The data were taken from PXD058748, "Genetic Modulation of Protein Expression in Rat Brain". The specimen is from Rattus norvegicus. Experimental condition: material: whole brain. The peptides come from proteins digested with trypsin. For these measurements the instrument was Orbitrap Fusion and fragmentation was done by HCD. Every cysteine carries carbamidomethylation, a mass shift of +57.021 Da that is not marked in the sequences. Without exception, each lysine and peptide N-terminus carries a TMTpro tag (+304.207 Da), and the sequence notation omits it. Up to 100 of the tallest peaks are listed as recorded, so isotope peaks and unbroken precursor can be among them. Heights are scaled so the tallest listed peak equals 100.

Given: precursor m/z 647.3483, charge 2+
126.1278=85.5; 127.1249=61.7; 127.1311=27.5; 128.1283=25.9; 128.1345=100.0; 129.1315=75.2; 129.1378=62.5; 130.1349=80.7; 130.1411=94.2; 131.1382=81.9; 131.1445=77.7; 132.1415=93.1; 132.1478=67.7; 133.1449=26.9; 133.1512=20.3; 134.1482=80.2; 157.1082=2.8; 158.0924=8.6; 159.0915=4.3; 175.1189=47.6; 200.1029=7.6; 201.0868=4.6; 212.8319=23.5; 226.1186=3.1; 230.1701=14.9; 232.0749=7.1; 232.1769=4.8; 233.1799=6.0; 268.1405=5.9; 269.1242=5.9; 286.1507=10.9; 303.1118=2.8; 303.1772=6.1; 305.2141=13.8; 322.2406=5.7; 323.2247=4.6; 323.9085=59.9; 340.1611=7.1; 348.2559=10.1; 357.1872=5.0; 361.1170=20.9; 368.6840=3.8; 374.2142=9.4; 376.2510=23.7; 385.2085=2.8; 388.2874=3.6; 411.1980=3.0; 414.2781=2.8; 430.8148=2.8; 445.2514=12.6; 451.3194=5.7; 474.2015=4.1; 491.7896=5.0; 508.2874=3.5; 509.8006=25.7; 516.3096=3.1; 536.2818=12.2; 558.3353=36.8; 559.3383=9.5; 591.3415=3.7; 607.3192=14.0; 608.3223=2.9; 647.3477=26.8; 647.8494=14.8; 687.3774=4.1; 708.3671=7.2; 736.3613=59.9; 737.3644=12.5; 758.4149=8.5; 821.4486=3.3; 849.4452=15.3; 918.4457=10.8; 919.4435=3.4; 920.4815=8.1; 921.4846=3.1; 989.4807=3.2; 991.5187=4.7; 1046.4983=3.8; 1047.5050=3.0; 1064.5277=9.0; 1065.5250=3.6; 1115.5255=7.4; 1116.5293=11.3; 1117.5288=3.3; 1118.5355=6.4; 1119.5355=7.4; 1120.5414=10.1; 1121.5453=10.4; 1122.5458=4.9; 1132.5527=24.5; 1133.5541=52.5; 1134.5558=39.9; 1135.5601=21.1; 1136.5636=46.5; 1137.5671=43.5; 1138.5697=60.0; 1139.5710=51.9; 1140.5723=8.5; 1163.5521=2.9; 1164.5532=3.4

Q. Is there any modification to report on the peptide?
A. No modification to report.

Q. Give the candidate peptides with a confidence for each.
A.
- ACAEIAAQR: 99%

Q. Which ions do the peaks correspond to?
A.
reporter ion	126.1278
reporter ion	127.1249
reporter ion	127.1311
reporter ion	128.1283
reporter ion	128.1345
reporter ion	129.1315
reporter ion	129.1378
reporter ion	130.1349
reporter ion	130.1411
reporter ion	131.1382
reporter ion	131.1445
reporter ion	132.1415
reporter ion	132.1478
reporter ion	133.1449
reporter ion	133.1512
reporter ion	134.1482
y1-H2O	157.1082
y1-NH3	158.0924
y1	175.1189
y2-NH3	286.1507
y2	303.1772
tag ion	305.2141
a1	348.2559
y3-NH3	357.1872
CAE internal	361.1170
y3	374.2142
b1	376.2510
AEIA internal	385.2085
y4	445.2514
CAEI internal	474.2015
a2	508.2874
b2	536.2818
y5	558.3353
y5 13C	559.3383
b3	607.3192
b3 13C	608.3223
p 2+	647.3477
p 2+ 13C	647.8494
y6	687.3774
a4	708.3671
b4	736.3613
b4 13C	737.3644
y7	758.4149
a5	821.4486
b5	849.4452
y8	918.4457
y8 13C	919.4435
b6	920.4815
b6 13C	921.4846
b7	991.5187

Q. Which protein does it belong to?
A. E3 ubiquitin-protein ligase UBR4 (Ubr4, Q2TL32), residues 3290 to 3298.